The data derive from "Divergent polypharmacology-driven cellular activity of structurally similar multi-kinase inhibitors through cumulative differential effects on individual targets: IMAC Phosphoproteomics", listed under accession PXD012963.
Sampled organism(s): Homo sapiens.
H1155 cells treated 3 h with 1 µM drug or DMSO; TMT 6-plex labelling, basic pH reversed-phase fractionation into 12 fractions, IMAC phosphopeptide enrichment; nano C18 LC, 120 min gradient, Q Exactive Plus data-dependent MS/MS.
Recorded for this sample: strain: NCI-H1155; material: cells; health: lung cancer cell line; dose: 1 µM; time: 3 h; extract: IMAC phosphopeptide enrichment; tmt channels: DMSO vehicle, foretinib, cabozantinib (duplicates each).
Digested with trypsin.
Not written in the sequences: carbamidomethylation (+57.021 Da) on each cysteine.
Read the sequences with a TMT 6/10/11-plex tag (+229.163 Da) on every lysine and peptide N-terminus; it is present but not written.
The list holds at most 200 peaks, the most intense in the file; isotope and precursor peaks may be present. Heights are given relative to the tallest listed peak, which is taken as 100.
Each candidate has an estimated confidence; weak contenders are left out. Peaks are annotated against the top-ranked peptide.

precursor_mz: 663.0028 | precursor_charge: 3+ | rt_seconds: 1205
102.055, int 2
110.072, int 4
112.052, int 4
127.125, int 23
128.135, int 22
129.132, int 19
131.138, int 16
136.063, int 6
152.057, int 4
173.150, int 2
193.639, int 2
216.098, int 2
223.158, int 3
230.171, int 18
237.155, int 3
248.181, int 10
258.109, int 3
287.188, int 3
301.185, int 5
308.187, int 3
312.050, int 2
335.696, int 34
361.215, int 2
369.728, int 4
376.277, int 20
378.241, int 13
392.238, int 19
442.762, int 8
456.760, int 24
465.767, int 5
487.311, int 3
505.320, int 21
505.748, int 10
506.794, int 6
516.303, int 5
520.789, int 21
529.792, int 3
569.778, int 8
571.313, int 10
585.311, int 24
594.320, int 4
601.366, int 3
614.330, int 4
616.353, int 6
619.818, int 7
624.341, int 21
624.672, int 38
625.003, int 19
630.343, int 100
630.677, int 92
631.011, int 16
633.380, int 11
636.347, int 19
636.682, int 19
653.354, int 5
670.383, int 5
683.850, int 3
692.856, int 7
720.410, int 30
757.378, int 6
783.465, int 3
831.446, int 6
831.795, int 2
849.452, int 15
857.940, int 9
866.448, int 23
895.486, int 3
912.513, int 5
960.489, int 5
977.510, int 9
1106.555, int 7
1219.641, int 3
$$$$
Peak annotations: 376.277 -> y1+; 505.320 -> y2+; 633.380 -> y3+; 720.410 -> y4+; 849.452 -> y5+; 977.510 -> y6+; 1106.555 -> y7+; 1219.641 -> y8+; 193.639 -> b1++; 237.155 -> b2++; 601.366 -> b3+; 301.185 -> b3++; 505.748 -> b6++; 569.778 -> b7++; 487.311 -> y2-H2O+; 616.353 -> y3-NH3+; 308.187 -> y3-H2O++; 831.446 -> y5-H2O+; 960.489 -> y6-NH3+; 670.383 -> b4-H3PO4+; 335.696 -> b4-H3PO4++; 783.465 -> b5-H3PO4+; 392.238 -> b5-H3PO4++; 912.513 -> b6-H3PO4+; 456.760 -> b6-H3PO4++; 520.789 -> b7-H3PO4++; 585.311 -> b8-H3PO4++; 692.856 -> b10-H3PO4++; 757.378 -> b11-H3PO4++; 630.343 -> parent-H3PO4+++; 216.098 -> internal SQ; 258.109 -> internal EQ; 102.055 -> immonium E; 230.171 -> cleaved tag; 127.125 -> tag reporter; 128.135 -> tag reporter; 129.132 -> tag reporter; 131.138 -> tag reporter; 630.677 -> parent-H3PO4+++ 13C; 631.011 -> parent-H3PO4+++ 13C2
Candidate: RSQS(ph)IEQESQEK, confident
Modifications: phosphorylation on S4
Molecular formula: C73[13C]8H138N21[15N]2O32P
Calculated monoisotopic mass: 1985.9825 Da
Matched intensity: 70%
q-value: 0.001
Protein: Pre-mRNA-splicing factor 38B (PRPF38B, Q5VTL8)
Protein positions: 526-537
Species: Homo sapiens